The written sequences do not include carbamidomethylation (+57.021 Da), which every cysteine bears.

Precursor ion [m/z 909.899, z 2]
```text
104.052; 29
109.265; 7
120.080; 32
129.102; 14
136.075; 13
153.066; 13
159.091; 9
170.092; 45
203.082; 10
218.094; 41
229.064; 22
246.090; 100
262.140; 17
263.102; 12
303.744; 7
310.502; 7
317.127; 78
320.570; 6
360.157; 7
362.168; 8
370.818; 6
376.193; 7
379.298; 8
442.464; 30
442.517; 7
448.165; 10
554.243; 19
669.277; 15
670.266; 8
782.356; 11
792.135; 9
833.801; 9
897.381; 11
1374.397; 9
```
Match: NMAMLDFVDIDYEDK
Confidence in the match: very high, 99%
PTMs: none; Chemical formula: C79H119N17O28S2; Theoretical neutral mass: 1817.7852 Da; Intensity explained: 69%; Bond coverage: 8 of 14; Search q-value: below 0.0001; Protein: Uncharacterized protein (HMPREF9195_00509, A0AA87TFR4); Observed mass: 1817.783 Da; Order not fixed by the main ion series: N1-M2, L5-V8, Y12-E13, D14-K15
Identified fragments: 246.090 b2; 317.127 b3; 218.094 a2; 120.080 immonium F; 104.052 immonium M; 229.064 b2-NH3; 554.243 y4; 262.140 y2; 669.277 y5; 129.102 y1-H2O; 136.075 immonium Y; 263.102 int(DF); 897.381 y7; 782.356 y6; 448.165 b4; 362.168 int(DFV); 360.157 int(MLD)

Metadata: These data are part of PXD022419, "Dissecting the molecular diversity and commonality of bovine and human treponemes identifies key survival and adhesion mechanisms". Sample conditions: material: cell pellet. Digestion was done with trypsin. The mass spectrometer was Q Exactive.